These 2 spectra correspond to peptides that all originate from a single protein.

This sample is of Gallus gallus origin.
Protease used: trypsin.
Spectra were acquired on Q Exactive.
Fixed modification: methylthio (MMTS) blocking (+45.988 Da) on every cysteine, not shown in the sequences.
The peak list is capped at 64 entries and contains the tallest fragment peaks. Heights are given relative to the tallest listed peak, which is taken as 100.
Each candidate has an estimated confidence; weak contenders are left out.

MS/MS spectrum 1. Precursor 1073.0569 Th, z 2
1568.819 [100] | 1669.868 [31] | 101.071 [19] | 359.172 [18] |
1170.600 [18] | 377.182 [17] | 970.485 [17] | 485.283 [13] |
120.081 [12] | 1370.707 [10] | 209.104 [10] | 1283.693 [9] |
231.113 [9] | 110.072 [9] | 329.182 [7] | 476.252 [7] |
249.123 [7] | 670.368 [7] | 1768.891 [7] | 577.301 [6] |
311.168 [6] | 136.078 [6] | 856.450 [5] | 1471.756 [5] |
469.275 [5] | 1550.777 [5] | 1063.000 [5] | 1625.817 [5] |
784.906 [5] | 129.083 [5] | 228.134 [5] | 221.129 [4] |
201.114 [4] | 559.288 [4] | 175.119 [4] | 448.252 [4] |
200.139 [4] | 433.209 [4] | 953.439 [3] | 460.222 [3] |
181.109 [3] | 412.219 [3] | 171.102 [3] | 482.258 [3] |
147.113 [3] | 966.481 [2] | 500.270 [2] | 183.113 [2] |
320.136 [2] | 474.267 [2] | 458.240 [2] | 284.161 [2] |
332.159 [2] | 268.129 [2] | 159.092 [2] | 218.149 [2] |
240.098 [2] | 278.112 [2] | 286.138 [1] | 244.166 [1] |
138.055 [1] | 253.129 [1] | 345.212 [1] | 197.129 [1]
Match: FTQVTPTSLTVNWNAPNVR (prob. 99%)
Fragment assignments:
- 175.119: y1
- 485.283: y4
- 670.368: y6
- 856.450: y7
- 970.485: y8
- 1170.600: y10
- 1283.693: y11
- 1370.707: y12
- 1471.756: y13
- 1568.819: y14
- 784.906: y14++
- 1669.868: y15
- 249.123: b2
- 377.182: b3
- 476.252: b4
- 577.301: b5
- 231.113: b2-H2O
- 359.172: b3-H2O
- 458.240: b4-H2O
- 559.288: b5-H2O
- 221.129: a2
- 448.252: a4
- 200.139: int(QV-CO)
- 228.134: int(QV)
- 268.129: int(PTS-H2O)
- 286.138: int(PTS)
- 329.182: int(TQV)
- 500.270: int(PTSLT)
- 101.071: imm. Q
- 120.081: imm. F
- 159.092: imm. W

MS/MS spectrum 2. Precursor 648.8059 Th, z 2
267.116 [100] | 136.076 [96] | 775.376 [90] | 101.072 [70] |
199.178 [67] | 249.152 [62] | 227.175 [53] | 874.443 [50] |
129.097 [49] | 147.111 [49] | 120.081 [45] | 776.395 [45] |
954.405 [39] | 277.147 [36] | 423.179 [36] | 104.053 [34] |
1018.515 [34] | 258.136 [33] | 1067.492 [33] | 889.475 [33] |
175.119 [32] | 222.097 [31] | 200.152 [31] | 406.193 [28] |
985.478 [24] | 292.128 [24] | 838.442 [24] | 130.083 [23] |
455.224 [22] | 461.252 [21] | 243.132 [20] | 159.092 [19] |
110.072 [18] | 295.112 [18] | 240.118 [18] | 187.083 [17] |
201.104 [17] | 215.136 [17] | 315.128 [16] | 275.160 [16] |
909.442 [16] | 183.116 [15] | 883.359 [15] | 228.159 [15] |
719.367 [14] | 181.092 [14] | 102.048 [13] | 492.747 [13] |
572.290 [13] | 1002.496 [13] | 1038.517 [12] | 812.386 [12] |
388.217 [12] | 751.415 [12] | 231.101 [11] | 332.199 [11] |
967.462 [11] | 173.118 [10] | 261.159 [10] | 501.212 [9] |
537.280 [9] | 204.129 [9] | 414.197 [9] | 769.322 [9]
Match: MYQVGEQWQK (prob. 99%)
Fragment assignments:
- 147.111: y1
- 461.252: y3
- 775.376: y6
- 874.443: y7
- 1002.496: y8
- 295.112: b2
- 572.290: y4-NH3
- 985.478: y8-NH3
- 492.747: y8-H2O++
- 267.116: a2
- 315.128: int(GEQ)
- 414.197: int(QVGE)
- 501.212: int(GEQW)
- 101.072: imm. Q
- 104.053: imm. M
- 136.076: imm. Y
- 159.092: imm. W

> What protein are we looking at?
Fibronectin (FN1, P11722).